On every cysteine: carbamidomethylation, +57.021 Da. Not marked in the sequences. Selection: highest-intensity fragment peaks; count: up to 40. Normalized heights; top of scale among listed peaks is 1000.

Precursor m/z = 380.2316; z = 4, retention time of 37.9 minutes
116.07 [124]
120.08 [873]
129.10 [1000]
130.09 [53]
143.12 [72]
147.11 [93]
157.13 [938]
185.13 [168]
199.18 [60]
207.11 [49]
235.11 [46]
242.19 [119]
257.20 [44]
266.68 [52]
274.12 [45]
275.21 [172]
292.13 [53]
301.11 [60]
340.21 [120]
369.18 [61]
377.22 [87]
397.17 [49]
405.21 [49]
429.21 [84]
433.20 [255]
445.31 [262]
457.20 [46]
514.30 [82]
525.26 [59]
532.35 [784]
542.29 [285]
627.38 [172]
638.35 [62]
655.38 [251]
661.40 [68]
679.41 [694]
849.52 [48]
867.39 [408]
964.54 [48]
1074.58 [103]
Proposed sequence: ALLKQDGIFSGLKK [99%]
Mods: none
Elemental formula: C70H120N18O19
Calculated monoisotopic mass: 1516.8977 Da
Mass error: -0.3 ppm
Share of listed intensity explained: 74%
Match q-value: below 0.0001
From protein: Uncharacterized protein (SMACR_03826, A0A8S8ZLJ8)
Protein positions: 170-183
Protein's organism: Sordaria macrospora
Measured neutral mass: 1516.897 Da
Marked peaks: imm(F) 120.08 | y1-H2O 129.10 | y1-NH3 130.09 | y1 147.11 | a2 157.13 | b2 185.13 | internal FS-CO 207.11 | internal FS 235.11 | internal LK 242.19 | y2-H2O 257.20 | y5^2+ 266.68 | internal FSG-H2O 274.12 | y2 275.21 | internal FSG 292.13 | internal QDG 301.11 | y6^2+ 340.21 | internal GIFS 405.21 | internal KQDG 429.21 | y4 445.31 | y5 532.35 | y6-H2O 661.40 | y6 679.41 | y8 849.52 | y9 964.54 | y10-H2O 1074.58

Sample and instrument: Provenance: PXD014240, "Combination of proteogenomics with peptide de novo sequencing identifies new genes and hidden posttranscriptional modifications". Species of origin: Sordaria macrospora. Experimental condition: strain: R19027 (wild type); genotype: wild type; genome: PRJNA391581; material: mycelium; time: 7 days; medium: BMM liquid medium; method: trypsin digestion, pH 8. Digest: trypsin.